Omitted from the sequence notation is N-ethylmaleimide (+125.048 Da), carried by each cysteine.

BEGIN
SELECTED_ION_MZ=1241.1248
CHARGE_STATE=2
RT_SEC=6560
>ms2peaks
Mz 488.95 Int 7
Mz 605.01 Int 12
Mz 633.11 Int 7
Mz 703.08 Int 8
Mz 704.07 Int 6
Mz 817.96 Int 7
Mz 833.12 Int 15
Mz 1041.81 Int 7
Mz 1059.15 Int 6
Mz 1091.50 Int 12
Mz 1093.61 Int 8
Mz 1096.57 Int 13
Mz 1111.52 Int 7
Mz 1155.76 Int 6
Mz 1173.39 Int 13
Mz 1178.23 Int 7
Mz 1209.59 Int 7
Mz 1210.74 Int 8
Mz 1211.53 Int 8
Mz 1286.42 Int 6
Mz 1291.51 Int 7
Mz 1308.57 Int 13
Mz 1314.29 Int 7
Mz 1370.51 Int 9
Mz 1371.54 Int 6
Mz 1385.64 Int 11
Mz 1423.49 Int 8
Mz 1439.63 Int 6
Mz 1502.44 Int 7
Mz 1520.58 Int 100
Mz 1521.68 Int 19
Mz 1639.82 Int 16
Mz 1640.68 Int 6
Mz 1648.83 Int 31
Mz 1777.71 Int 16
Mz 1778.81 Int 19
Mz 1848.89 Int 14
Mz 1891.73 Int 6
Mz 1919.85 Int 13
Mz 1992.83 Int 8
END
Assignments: {"y13": 1520.58, "y14": 1648.83, "y13 isotope": 1521.68, "y15": 1777.71, "b8": 833.12, "y16": 1848.89, "y9": 1096.57, "y11": 1308.57, "y17": 1919.85, "b11": 1173.39, "y19(2+)": 1091.50, "a6": 605.01, "b13": 1385.64, "y6": 703.08, "b18": 1992.83, "y12": 1423.49, "b6": 633.11, "y18(2+)": 1041.81, "y11-17": 1291.51, "y13-18": 1502.44, "y4": 488.95, "y10-17": 1178.23, "y20(2+)": 1155.76, "b12": 1286.42, "b17": 1891.73}
Candidate: AVEVYAAEKPDLVFMDITMPNK
Estimated probability: 0.99
Modified residues: none | Formula: C112H177N25O34S2 | Monoisotopic mass: 2480.2331 Da | Precursor error: +0.8 ppm | Explained intensity: 74% | Cleavages seen: 15 of 21 | Measured neutral mass: 2480.235 Da | Order not shown by the fragments: A1-V2, F14-D16, M19-K22

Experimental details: Digestion of the proteins employed trypsin. Measured on Orbitrap Fusion Lumos (CID). The fragment scans are low resolution (about ±0.5 m/z).